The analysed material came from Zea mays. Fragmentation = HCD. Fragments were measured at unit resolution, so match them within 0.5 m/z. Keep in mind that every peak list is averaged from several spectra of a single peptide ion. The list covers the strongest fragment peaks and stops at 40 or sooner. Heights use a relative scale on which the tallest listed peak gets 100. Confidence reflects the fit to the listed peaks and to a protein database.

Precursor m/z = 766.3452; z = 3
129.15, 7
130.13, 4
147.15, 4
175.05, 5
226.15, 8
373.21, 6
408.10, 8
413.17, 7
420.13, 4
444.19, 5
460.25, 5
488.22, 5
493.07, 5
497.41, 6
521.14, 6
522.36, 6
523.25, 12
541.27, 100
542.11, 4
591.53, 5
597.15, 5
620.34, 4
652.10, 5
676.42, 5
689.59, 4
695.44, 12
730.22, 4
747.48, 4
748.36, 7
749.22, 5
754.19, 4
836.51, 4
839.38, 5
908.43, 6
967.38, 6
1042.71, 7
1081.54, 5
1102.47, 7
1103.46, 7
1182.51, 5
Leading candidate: VNGPNGSC(cam)SNGATNGALEHSPEK (0.99)
Modified residues: carbamidomethylation on C8
Bond coverage: 11 of 22
Matched peaks:
129.15, 7 "none"
130.13, 4 "none"
147.15, 4 "y1"
175.05, 5 "none"
226.15, 8 "none"
373.21, 6 "y3"
408.10, 8 "none"
413.17, 7 "none"
420.13, 4 "y7(2+)"
444.19, 5 "none"
460.25, 5 "y4"
488.22, 5 "none"
493.07, 5 "none"
497.41, 6 "none"
521.14, 6 "b6-H2O"
522.36, 6 "none"
523.25, 12 "none"
541.27, 100 "y10(2+)"
542.11, 4 "none"
591.53, 5 "none"
597.15, 5 "y5"
620.34, 4 "none"
652.10, 5 "none"
676.42, 5 "none"
689.59, 4 "none"
695.44, 12 "y21(3+)"
730.22, 4 "none"
747.48, 4 "none"
748.36, 7 "none"
749.22, 5 "none"
754.19, 4 "none"
836.51, 4 "y16(2+)"
839.38, 5 "y7"
908.43, 6 "y18(2+)"
967.38, 6 "y9"
1042.71, 7 "y21(2+)"
1081.54, 5 "y10"
1102.47, 7 "none"
1103.46, 7 "none"
1182.51, 5 "y11"